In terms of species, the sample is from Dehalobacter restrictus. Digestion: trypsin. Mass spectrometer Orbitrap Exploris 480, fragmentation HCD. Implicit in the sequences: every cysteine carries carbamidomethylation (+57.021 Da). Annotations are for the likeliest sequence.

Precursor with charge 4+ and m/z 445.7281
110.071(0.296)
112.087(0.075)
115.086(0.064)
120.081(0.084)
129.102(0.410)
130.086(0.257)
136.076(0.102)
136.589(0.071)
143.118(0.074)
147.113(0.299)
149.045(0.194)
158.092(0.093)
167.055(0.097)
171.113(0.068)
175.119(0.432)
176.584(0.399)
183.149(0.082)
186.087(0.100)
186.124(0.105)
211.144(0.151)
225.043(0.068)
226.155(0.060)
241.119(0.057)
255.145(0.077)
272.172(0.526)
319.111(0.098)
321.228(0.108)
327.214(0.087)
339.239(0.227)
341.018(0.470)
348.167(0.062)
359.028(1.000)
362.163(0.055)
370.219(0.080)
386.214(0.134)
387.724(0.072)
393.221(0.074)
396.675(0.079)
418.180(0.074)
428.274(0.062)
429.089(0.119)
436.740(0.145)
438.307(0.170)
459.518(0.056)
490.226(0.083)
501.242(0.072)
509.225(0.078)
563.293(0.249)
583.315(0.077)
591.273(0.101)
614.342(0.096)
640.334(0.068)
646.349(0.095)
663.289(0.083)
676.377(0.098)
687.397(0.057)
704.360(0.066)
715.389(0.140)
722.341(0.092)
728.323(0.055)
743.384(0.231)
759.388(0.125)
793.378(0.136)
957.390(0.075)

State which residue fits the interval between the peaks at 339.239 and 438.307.
The match is valine (V): gap 99.068, residue mass 99.068.

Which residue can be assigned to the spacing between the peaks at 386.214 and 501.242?
Observed 115.028, residue mass 115.027, matched to aspartate (D).

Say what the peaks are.
y1 +R 175.119; y2 +P 272.172; y2(2+) 136.589; y3 +N 386.214; y4 +D 501.242; b2 +KP 226.155; b3 +I 339.239; b4 +V 438.307; b10(2+) 583.315; b11(2+) +N 640.334; y1-17 158.092; y2-17 255.145; y11-17(2+) 663.289; b3-18 321.228; b4-17(2+) 211.144; int PSREEE 728.323; immonium R-17 112.087

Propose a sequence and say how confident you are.
KPIVPSREEENDNPR [90%]

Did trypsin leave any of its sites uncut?
After R7; 1 in total.